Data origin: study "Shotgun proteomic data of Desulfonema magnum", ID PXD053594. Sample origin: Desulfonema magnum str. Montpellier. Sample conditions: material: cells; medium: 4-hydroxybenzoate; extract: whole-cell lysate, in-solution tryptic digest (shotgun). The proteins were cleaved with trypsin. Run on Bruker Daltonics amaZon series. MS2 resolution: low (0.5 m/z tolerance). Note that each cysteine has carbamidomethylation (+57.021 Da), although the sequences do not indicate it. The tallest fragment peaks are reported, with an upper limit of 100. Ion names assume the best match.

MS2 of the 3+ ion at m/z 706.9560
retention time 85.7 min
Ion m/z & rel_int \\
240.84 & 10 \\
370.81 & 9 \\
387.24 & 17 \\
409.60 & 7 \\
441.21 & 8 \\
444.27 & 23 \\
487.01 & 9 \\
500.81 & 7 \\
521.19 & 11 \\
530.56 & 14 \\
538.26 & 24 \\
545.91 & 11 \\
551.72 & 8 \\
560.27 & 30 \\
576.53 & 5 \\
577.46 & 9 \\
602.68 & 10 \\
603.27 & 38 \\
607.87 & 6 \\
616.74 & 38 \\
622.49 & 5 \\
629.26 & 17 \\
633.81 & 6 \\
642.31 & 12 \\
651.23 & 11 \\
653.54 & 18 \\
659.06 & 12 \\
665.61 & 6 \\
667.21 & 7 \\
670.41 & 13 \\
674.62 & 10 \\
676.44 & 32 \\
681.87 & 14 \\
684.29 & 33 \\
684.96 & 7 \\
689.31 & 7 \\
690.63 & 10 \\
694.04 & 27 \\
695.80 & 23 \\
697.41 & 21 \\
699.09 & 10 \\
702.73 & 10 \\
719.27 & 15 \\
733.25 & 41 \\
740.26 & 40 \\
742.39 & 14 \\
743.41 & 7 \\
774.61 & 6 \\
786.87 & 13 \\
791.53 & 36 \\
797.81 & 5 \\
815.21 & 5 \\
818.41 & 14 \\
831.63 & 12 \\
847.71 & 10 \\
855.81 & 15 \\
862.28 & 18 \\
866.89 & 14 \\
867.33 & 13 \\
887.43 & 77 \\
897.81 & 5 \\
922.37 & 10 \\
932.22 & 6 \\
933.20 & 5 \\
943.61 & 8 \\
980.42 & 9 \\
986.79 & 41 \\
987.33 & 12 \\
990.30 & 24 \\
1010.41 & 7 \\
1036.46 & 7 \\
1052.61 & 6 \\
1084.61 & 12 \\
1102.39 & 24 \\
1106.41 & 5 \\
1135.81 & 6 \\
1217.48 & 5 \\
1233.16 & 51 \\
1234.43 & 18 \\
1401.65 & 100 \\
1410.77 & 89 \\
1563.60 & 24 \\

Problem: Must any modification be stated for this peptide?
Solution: No reportable modification.

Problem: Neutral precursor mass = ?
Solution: Mass (neutral) 2117.846 Da, computed as (m/z − 1.00728) × 3.

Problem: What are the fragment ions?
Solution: y4 at 538.26, y6 +SD at 740.26, y6 2+ at 370.81, y7 +F at 887.43, y7 2+ at 444.27, y8 2+ +I at 500.81, y10 2+ +KE at 629.26, y11 2+ +E at 694.04, y13 2+ +GE at 786.87, y14 2+ +C at 866.89, b3 +CPE at 387.24, b6 +CGE at 733.25, b7 +E at 862.28, b8 +K at 990.30, b9 2+ +E at 560.27, b10 2+ +I at 616.74, b11 2+ +F at 690.63, b13 2+ +SD at 791.53, b14 2+ +E at 855.81, b16 2+ +FD at 986.79, y4-NH3 at 521.19, y11-H2O 2+ at 684.96, y15-H2O 2+ at 922.37, b10-H2O 2+ at 607.87, b13-H2O at 1563.60

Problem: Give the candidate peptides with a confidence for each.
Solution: CPECGEEKEIFSDEFDK (prob. 99%)

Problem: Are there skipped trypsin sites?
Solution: The peptide has 1, after K8.

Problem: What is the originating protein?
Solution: Phosphohydrolase (dnm_085580, A0A975BWB5), residues 24 to 40.

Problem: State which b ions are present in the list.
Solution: b3, b6, b7, b8, b9, b10, b11, b13, b14 and b16.

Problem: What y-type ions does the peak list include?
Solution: y4, y6, y7, y8, y10, y11, y13 and y14.